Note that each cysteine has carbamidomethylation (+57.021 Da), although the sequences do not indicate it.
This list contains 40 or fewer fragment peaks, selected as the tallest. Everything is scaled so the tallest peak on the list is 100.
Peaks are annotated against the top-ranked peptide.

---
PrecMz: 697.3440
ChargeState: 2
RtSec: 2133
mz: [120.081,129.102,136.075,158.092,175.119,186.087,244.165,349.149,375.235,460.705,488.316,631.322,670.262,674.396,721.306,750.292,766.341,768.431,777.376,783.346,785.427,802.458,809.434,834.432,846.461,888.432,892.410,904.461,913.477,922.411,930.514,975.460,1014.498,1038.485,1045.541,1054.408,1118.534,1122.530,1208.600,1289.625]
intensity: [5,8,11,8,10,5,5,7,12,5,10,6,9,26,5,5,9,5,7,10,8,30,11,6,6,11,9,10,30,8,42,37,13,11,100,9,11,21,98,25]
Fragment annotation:
* 175.119 = y1
* 375.235 = y3
* 488.316 = y4
* 674.396 = y5
* 802.458 = y6
* 930.514 = y7
* 1045.541 = y8
* 1208.600 = y9
* 186.087 = b2
* 349.149 = b3
* 785.427 = y6-NH3
* 913.477 = y7-NH3
* 631.322 = y10-H2O(2+)
* 158.092 = a2
* 136.075 = imm. Y
Putative peptide: NAYDQQWLSLR
Est. probability: 99%
Competing matches: -
Error: -3.7 ppm
Bonds covered: 8 of 10
Observed mass: 1392.673 Da
Order not shown by the fragments: N1-A2, S9-L10

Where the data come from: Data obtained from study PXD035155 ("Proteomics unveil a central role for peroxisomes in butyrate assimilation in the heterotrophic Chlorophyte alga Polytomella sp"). The sample analysed here came from Polytomella sp. SAG 198.80. Peptides were produced with trypsin as the protease. MS instrument: Q Exactive HF.